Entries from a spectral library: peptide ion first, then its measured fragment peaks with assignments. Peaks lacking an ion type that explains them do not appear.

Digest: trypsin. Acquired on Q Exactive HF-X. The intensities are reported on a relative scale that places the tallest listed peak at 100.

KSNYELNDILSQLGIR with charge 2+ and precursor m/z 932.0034
1734.900 [28] <y15>
1647.865 [18] <y14>
1533.827 [27] <y13>
1370.763 [59] <y12>
1241.721 [85] <y11>
1128.637 [100] <y10>
1111.607 [13] <y10-NH3>
1077.518 [9] <b9>
1014.592 [45] <y9>
964.435 [22] <b8>
923.492 [43] <precursor-NH3 2+>
922.995 [17] <precursor-H2O 2+>
899.568 [67] <y8>
786.483 [61] <y7>
735.365 [15] <b6>
673.398 [54] <y6>
622.281 [17] <b5>
605.255 [14] <b5-NH3>
586.365 [11] <y5>
476.214 [13] <b4-NH3>
458.308 [17] <y4>
407.156 [12] <int(NYE)>
365.145 [12] <int(SNY)>
345.224 [25] <y3>
330.178 [9] <b3>
313.150 [18] <b3-NH3>
278.113 [13] <int(NY)>
216.134 [12] <b2>
216.098 [12] <int(SQ)>
202.082 [19] <int(SN)>
201.123 [14] <int(LS)>
198.123 [13] <b2-H2O>
175.119 [45] <y1>
173.128 [25] <int(LS-CO)>
171.113 [14] <int(LG)>
136.076 [77] <imm. Y>
102.055 [12] <imm. E>
101.108 [10] <a1>
101.071 [22] <imm. Q>
Assignment confidence: firm, 99%

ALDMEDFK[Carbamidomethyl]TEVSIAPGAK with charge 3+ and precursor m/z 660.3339
1157.654 [5] <y11>
972.536 [26] <y10>
897.933 [11] <y16 2+>
871.487 [11] <y9>
840.418 [5] <y15 2+>
742.447 [10] <y8>
710.380 [4] <y13 2+>
652.864 [10] <y12 2+>
643.377 [20] <y7>
579.329 [7] <y11 2+>
556.345 [6] <y6>
491.144 [7] <int(DMED)>
443.261 [25] <y5>
376.117 [8] <int(DME)>
372.224 [96] <y4>
354.213 [5] <y4-H2O>
300.155 [24] <b3>
297.156 [6] <int(APGA)>
275.171 [7] <y3>
247.075 [10] <int(DM)>
229.118 [8] <int(LD)>
226.119 [19] <int(APG)>
219.080 [15] <int(DM-CO)>
218.150 [8] <y2>
201.123 [9] <y2-NH3>
185.129 [35] <b2>
169.097 [8] <int(AP)>
157.134 [100] <a2>
155.081 [6] <int(PG)>
147.113 [15] <y1>
141.102 [8] <int(AP-CO)>
130.086 [9] <y1-NH3>
129.102 [37] <y1-H2O>
120.081 [15] <imm. F>
104.053 [5] <imm. M>
Assignment confidence: good, 90%

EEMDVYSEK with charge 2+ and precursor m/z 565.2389
871.386 [61] <y7>
740.347 [100] <y6>
722.335 [8] <y6-H2O>
625.319 [55] <y5>
526.251 [95] <y4>
508.241 [11] <y4-H2O>
487.149 [38] <b4-H2O>
372.122 [24] <b3-H2O>
363.187 [76] <y3>
362.135 [8] <a3>
346.143 [10] <int(MDV)>
276.155 [21] <y2>
259.092 [24] <b2>
258.145 [25] <y2-H2O>
247.075 [40] <int(MD)>
241.082 [34] <b2-H2O>
231.098 [44] <a2>
147.113 [55] <y1>
136.076 [29] <imm. Y>
130.086 [33] <y1-NH3>
129.102 [53] <y1-H2O>
104.053 [85] <imm. M>
102.055 [39] <a1>
Assignment confidence: firm, 99%